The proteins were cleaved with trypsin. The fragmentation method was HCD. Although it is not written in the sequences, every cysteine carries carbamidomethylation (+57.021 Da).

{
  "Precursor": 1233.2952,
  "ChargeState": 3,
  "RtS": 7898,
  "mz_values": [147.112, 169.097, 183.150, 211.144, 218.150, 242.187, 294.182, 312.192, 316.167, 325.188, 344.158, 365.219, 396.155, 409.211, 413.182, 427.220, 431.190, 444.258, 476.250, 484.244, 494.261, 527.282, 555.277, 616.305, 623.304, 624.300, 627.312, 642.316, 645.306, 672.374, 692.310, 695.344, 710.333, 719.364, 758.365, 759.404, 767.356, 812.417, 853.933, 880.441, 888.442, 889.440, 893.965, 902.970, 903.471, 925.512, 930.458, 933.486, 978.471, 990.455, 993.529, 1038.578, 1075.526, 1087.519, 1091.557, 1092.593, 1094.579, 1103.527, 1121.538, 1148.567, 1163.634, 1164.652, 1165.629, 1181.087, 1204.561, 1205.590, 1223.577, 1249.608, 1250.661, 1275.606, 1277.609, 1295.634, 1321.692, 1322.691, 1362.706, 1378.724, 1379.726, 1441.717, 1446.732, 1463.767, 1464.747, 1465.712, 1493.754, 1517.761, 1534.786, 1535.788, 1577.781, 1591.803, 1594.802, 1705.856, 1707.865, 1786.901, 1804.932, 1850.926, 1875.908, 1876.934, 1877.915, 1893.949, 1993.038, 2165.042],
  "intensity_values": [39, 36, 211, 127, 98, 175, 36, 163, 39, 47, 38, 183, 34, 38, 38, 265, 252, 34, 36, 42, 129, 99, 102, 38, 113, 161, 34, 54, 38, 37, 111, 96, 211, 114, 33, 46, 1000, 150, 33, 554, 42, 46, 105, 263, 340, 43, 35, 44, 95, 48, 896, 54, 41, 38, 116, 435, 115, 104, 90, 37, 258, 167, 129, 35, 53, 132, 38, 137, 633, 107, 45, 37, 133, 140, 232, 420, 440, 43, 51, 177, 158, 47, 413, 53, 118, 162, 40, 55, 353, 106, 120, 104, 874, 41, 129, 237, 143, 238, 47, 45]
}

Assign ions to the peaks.
ion	m/z
y1	147.112
y2	218.150
y3	365.219
y4	494.261
y5	623.304
y6	710.333
y7	767.356
y8	880.441
y9	993.529
y10	1092.593
y11	1163.634
y12	1250.661
y13	1321.692
y14	1378.724
y15	1493.754
y16	1594.802
y17	1707.865
y18	1804.932
y18(2+)	902.970
y20	1993.038
b2	242.187
b6	672.374
b8	933.486
b10	1091.557
b11	1148.567
b12	1249.608
b13	1362.706
b14	1463.767
b15	1534.786
b16	1591.803
b17	1705.856
b19	1893.949
y4-18	476.250
y16-17	1577.781
y18-18	1786.901
y18-18(2+)	893.965
y27-17(2+)	1295.634
b12-18(2+)	616.305
b14-17	1446.732
b15-17	1517.761
b18-17(2+)	888.442
b19-18	1875.908
b19-17	1876.934
PA internal	169.097
PL-28 internal	183.150
PL internal	211.144
TPL-18 internal	294.182
TPL internal	312.192
PAF internal	316.167
TAGN internal	344.158
PLTD internal	427.220
PAFD internal	431.190
KPAF internal	444.258
PLTDG internal	484.244
PLTDGA internal	555.277
y18(2+) isotope	903.471
y13 isotope	1322.691
y14 isotope	1379.726
b15 isotope	1535.788

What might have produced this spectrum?
LKPAFDFNGTGTLTAGNSTPLTDGASAVLLGSEEFAK
Chance of being right: 0.99

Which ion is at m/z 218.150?
Assignment for m/z 218.150: y2, i.e. the last 2 residues (AK), charge 1+.

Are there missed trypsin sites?
Missed sites: 0.

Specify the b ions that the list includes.
b2, b6, b8, b10, b11, b12, b13, b14, b15, b16, b17 and b19.